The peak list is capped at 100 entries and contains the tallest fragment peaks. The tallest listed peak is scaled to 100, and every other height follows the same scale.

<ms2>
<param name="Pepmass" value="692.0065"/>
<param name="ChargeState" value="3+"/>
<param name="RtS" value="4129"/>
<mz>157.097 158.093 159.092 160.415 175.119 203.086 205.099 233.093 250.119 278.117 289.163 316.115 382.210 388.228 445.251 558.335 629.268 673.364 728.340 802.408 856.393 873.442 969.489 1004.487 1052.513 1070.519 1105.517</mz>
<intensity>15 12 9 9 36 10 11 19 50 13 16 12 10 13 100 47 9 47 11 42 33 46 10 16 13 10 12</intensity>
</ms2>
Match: NYVDHVQITMAEDIGVGGR (0.99)
Formula: C88H140N26O30S | Calculated monoisotopic mass: 2072.9949 Da | Intensity explained: 91% | Bond coverage: 14 of 18 | Residues whose order the peaks leave open: N1-Y2, V3-H5
Identified fragments:
ion	m/z
internal-GV	157.097
y1-NH3	158.093
y1	175.119
internal-MA	203.086
a2	250.119
b2	278.117
y3	289.163
internal-AED	316.115
y4	388.228
y5	445.251
y6	558.335
b5	629.268
y7	673.364
b6	728.340
y8	802.408
b7	856.393
y9	873.442
b8	969.489
y10	1004.487
b9-H2O	1052.513
b9	1070.519
y11	1105.517

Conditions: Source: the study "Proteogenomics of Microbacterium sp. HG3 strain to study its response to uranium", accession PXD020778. Taxon: Microbacterium sp. Conditions of this sample: strain: HG3. Protein digestion was performed with trypsin. The data come from Q Exactive HF.